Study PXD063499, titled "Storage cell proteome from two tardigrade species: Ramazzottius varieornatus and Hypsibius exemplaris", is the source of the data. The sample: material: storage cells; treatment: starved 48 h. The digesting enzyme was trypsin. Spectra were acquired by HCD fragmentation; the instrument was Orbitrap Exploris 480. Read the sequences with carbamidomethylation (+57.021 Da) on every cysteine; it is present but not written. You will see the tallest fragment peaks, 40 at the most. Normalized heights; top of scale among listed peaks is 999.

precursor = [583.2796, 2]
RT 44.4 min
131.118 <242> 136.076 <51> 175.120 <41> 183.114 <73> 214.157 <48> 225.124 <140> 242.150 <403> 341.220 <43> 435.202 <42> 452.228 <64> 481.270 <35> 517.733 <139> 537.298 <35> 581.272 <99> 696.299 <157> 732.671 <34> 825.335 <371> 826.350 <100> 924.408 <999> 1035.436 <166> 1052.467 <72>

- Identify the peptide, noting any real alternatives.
  #1 IQVEDENYR, very strong, 99%

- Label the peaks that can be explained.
  175.120 y1 +R, 452.228 y3 +NY, 581.272 y4 +E, 696.299 y5 +D, 825.335 y6 +E, 924.408 y7 +V, 1052.467 y8 +Q, 242.150 b2 +IQ, 341.220 b3 +V, 435.202 y3-NH3, 1035.436 y8-NH3, 517.733 y8-H2O(2+), 225.124 b2-NH3, 214.157 a2, 136.076 imm. Y

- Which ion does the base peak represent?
  The signal at m/z 924.408 corresponds to y7, namely the last 7 residues (VEDENYR), charge 1+.